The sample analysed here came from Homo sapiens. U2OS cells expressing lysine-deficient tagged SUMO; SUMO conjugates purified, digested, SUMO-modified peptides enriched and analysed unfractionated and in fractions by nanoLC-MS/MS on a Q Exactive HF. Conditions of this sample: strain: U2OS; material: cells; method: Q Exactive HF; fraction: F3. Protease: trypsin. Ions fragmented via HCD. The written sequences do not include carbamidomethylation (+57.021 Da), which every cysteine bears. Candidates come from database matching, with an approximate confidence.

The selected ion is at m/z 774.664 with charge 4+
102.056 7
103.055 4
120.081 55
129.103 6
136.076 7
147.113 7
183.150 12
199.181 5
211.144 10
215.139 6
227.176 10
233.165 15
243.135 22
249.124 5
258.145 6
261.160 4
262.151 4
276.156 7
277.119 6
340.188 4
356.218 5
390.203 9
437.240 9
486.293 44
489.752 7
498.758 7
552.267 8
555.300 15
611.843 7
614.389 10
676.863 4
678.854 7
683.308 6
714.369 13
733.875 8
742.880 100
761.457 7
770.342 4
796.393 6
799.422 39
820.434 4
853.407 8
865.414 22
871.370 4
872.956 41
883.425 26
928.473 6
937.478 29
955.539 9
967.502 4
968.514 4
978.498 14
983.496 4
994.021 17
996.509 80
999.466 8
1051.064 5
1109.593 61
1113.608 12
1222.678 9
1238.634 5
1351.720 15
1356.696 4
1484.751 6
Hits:
  IPPELDMSLLLEFIGANEGTGHFKPLEK, 95%
  PIPELDMSLLLEFIGANEGTGHFKPLEK, 5%
Two adjacent residues could be the other way round.
Elemental formula: C142H223N33O42S
Cleavages seen: 19 of 27
Organism: Homo sapiens
Measured neutral mass: 3094.627 Da
Stretches of unproven order: I1-P2, P3-E4, L5-M7, N17-E18, G19-T20, G21-H22, P25-L26
Matched peaks (best match): {"y14++": 742.880, "b9": 996.509, "b10": 1109.593, "imm(F)": 120.081, "y4": 486.293, "y16++": 872.956, "y15++": 799.422, "y17++": 937.478, "b8": 883.425, "internal EL": 243.135, "b8-H2O": 865.414, "y18++": 994.021, "b12": 1351.720, "internal FI-CO": 233.165, "b9-H2O": 978.498, "y13++": 714.369, "a2": 183.150, "y10": 1113.608, "y5": 614.389, "internal LL": 227.176, "b2": 211.144, "b4": 437.240, "y8": 955.539, "b11": 1222.678, "internal LEF": 390.203, "internal PPELD": 552.267, "y14-H2O++": 733.875, "y12++": 678.854, "y6": 761.457, "imm(E)": 102.056, "y1": 147.113, "y2": 276.156, "internal EL-CO": 215.139, "internal PPELDM": 683.308, "b7": 796.393, "internal EF": 277.119, "y1-H2O": 129.103, "y14": 1484.751, "y17-H2O++": 928.473, "y2-H2O": 258.145, "internal LLE": 356.218, "internal LL-CO": 199.181, "internal EF-CO": 249.124, "y12": 1356.696, "internal FI": 261.160, "internal PEL": 340.188, "a9": 968.514}